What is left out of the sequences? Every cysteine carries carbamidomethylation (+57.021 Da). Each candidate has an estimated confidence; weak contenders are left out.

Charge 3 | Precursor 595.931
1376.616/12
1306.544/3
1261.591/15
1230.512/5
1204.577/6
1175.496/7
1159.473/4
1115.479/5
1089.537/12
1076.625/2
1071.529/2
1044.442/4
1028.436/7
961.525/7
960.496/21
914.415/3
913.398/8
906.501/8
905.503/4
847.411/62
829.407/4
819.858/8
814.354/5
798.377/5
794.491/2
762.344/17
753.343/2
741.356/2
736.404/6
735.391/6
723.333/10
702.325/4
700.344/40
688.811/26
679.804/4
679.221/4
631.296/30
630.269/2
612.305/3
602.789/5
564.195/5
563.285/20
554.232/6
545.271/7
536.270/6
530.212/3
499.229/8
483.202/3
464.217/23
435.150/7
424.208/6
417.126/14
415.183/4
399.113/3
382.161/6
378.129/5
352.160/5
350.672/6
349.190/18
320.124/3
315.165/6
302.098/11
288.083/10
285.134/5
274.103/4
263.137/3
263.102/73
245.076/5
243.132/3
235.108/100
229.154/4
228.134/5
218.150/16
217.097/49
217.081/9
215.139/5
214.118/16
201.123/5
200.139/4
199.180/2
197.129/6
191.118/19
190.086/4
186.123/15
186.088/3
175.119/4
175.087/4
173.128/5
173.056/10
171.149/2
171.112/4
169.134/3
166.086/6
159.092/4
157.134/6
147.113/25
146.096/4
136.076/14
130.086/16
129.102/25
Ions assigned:
- 235.108: a2
- 263.102: b2
- 847.411: y7
- 700.344: y6
- 631.296: y11++
- 688.811: y12++
- 147.113: y1
- 129.102: y1-H2O
- 464.217: y4
- 960.496: y8
- 563.285: y5
- 349.190: y3
- 762.344: y13++
- 218.150: y2
- 130.086: y1-NH3
- 1261.591: y11
- 417.126: internal DGDE
- 1089.537: y9
- 1376.616: y12
- 302.098: internal GDE
- 173.056: internal DG
- 288.083: internal DGD
- 217.081: internal DE-CO
- 819.858: y14++
- 499.229: internal FHVD
- 435.150: internal DFDG
- 545.271: y9++
- 424.208: y7++
- 350.672: y6++
- 536.270: y9-H2O++
- 245.076: internal DE
- 285.134: internal FH
- 352.160: internal HVD
- 378.129: internal DFD
- 201.123: y2-NH3
- 602.789: y10++
- 215.139: internal EI-CO
- 679.804: y12-H2O++
- 200.139: y2-H2O
- 415.183: internal GDEI
- 829.407: y7-H2O
- 320.124: internal FDG
- 483.202: internal HVDM
- 243.132: internal EI
- 753.343: y13-H2O++
- 1071.529: y9-H2O
Peptide call: FDFDGDEIFHVDMAK
Estimated confidence: almost certain
Alternatives: none found
PTMs: none
Theoretical neutral mass: 1784.7716 Da
Explained intensity: 68%
Cleavages seen: 14 of 14
Source protein: HLA class II histocompatibility antigen, DR alpha chain (HLA-DRA, P01903)
Position in protein: 49-63
Stretches of unproven order: none

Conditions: The sample was prepared from Homo sapiens. Sample details: material: lung tissue; clinical group: lung adenocarcinoma tumor; method: nanoLC-MS/MS, Q Exactive Plus, data-dependent, label-free. Ion dissociation was performed by HCD.